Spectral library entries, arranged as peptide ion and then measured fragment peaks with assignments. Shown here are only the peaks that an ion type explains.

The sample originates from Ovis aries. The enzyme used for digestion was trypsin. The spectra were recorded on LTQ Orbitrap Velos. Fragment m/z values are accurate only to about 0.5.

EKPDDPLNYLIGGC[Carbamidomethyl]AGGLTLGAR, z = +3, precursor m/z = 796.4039
303.15	9	y3
416.37	9	y4
517.33	34	y5
518.42	8	y5 isotope
545.38	9	y12 2+
567.30	17	b5-H2O
585.36	7	b5
687.49	29	y7
688.55	10	y7 isotope
744.44	100	y8
745.52	41	y8 isotope
815.51	45	y9
816.55	21	y9 isotope
891.55	7	b8-H2O
975.61	21	y10
986.87	8	b19 2+
1032.64	32	y11
1033.68	16	y11 isotope
1065.87	11	y21 2+
1072.63	10	b9 or y12-NH3
1089.68	74	y12
1090.65	38	y12 isotope
1167.70	13	b10-H2O
1185.75	15	b10
1186.62	11	b10 isotope
1202.71	18	y13
1203.71	7	y13 isotope
1280.82	7	b11-H2O
P(correct): 99%

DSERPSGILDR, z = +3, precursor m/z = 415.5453
157.09	10	y1-H2O
158.02	12	y1-NH3
175.07	100	y1 or a2
185.11	15	b2-H2O
202.26	15	y3 2+
203.01	41	b2
290.14	41	y2
314.21	11	b3-H2O
379.51	8	y7 2+
385.27	5	y3-H2O
403.30	5	y3
421.77	4	b8 2+
457.39	17	y8 2+
488.22	13	b4
498.34	5	y4-H2O
516.44	8	y4
521.96	82	y9 2+
573.55	13	y5
660.49	5	y6
672.42	3	b6
711.39	13	b7-H2O
729.40	13	b7
842.54	4	b8
P(correct): 99%